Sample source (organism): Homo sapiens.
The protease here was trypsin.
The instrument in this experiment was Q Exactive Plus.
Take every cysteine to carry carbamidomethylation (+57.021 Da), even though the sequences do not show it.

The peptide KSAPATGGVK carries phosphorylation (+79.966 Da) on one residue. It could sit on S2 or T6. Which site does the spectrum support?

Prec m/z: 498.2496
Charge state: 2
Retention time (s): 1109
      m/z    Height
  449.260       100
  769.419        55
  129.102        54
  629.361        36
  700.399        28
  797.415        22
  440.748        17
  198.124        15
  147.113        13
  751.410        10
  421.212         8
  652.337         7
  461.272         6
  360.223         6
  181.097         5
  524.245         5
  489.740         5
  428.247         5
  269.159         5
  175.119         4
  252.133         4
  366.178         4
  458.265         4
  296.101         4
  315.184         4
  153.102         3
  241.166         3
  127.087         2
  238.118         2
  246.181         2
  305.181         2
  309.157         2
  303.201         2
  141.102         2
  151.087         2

The modification sits at S2, so the peptide is KS[+79.9663]APATGGVK. The observation of y5 at 461.272, y7 at 629.361 and y8 at 700.399 is consistent with S2 and inconsistent with T6.

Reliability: near certain, 99%
Annotation:
449.260	parent-H3PO4++
769.419	y9-H3PO4
129.102	y1-H2O
629.361	y7
700.399	y8
198.124	b2-H3PO4
147.113	y1
751.410	b9-H3PO4
652.337	b8-H3PO4
461.272	y5
360.223	y4
489.740	parent-NH3++
269.159	b3-H3PO4
296.101	b2
315.184	y7++
246.181	y2
303.201	y3